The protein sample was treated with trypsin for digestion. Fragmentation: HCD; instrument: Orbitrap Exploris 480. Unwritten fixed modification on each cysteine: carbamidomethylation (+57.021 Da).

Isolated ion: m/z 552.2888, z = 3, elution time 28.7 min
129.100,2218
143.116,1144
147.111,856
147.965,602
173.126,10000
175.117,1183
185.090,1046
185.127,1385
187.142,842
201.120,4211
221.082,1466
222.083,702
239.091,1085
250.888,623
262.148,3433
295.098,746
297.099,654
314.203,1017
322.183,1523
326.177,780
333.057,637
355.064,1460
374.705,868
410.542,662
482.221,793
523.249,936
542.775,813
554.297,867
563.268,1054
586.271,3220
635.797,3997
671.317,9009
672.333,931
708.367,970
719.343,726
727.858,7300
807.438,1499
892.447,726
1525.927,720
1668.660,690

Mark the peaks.
a2+ (173.126), y12++ (671.317), y13++ (727.858), b2+ (201.120), y11++ (635.797), y2+ (262.148), y10++ (586.271), internal LA (185.127), y1+ (175.117), y5+ (563.268), b3+ (314.203), y8++ (482.221), y13-NH3++ (719.343)

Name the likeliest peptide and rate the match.
1) SLLAVAHREDATESR [confident]

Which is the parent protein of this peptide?
Importin subunit beta-1 (KPNB1, Q9FJD4), residues 507 to 521.

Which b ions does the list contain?
b2 and b3.